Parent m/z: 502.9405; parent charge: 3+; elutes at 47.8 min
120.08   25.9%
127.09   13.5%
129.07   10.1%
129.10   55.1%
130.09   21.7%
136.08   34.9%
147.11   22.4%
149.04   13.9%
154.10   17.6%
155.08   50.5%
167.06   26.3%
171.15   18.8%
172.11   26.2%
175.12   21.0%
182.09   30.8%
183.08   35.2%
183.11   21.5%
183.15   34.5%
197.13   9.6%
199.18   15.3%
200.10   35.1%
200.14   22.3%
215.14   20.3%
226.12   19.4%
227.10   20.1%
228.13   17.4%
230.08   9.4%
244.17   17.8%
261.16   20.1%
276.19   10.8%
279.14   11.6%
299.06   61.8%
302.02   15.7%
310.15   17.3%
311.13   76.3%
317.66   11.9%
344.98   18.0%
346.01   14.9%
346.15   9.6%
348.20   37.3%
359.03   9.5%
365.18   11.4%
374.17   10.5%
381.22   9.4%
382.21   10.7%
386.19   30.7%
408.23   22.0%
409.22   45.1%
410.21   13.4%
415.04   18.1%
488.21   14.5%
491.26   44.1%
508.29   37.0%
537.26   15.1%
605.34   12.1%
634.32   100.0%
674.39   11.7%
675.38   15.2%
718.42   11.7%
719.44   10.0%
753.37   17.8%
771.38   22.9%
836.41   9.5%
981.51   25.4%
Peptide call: QAQVVPIHPEFNK, 0.99
Mods: none
Chemical formula: C69H107N19O19
Precursor error: +0.4 ppm
Share of listed intensity explained: 60%
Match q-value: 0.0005
Protein match: threonine--tRNA ligase (PTSG_08435, F2UJP0)
Species: Salpingoeca rosetta
Observed mass: 1505.800 Da
Annotated peaks: 120.08 immonium F; 129.10 y1-H2O; 130.09 y1-NH3; 147.11 y1; 172.11 a2; 182.09 b2-H2O; 183.08 b2-NH3; 197.13 internal VP; 200.10 b2; 200.14 internal QV-CO; 227.10 internal PE; 228.13 internal QV; 261.16 y2; 310.15 b3-H2O; 311.13 b3-NH3; 317.66 y5++; 348.20 internal PIH; 374.17 internal PEF; 386.19 y6++; 408.23 y3; 409.22 b4-H2O; 410.21 b4-NH3; 488.21 internal PEFN; 491.26 y8++; 508.29 b5-H2O; 537.26 y4; 605.34 b6-H2O; 634.32 y5; 718.42 b7-H2O; 753.37 y6-H2O; 771.38 y6; 981.51 y8

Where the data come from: Digestion: trypsin.